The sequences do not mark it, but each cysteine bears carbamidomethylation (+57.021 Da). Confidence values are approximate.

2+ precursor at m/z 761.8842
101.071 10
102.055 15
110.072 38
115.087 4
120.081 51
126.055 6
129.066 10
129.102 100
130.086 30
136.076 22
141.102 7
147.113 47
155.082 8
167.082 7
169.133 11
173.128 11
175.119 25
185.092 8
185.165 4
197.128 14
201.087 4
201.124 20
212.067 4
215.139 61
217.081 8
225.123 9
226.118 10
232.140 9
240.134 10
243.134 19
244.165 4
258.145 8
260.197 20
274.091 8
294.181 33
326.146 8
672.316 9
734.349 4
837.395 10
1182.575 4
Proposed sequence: EIVTDKEDALDFK [50%]; or EIVTDKQ(+0.98)DALDFK [15%]
Labelled peaks, assuming the first:
101.071 10 unknown
102.055 15 a1
110.072 38 unknown
115.087 4 unknown
120.081 51 imm F
126.055 6 unknown
129.066 10 unknown
129.102 100 y1-H2O
130.086 30 y1-NH3
136.076 22 unknown
141.102 7 unknown
147.113 47 y1
155.082 8 unknown
167.082 7 unknown
169.133 11 unknown
173.128 11 unknown
175.119 25 unknown
185.092 8 unknown
185.165 4 unknown
197.128 14 unknown
201.087 4 unknown
201.124 20 unknown
212.067 4 unknown
215.139 61 a2
217.081 8 unknown
225.123 9 b2-H2O
226.118 10 unknown
232.140 9 unknown
240.134 10 unknown
243.134 19 b2
244.165 4 unknown
258.145 8 unknown
260.197 20 unknown
274.091 8 unknown
294.181 33 y2
326.146 8 unknown
672.316 9 unknown
734.349 4 unknown
837.395 10 y7
1182.575 4 unknown

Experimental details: Origin (species): Homo sapiens. Sample details: strain: primary human umbilical vein endothelial cells (HUVEC); material: cells; extract: nuclear protein fraction; treatment: untreated control; method: Q Exactive, data-dependent label-free. Cleavage enzyme: trypsin. Fragmentation mode: HCD.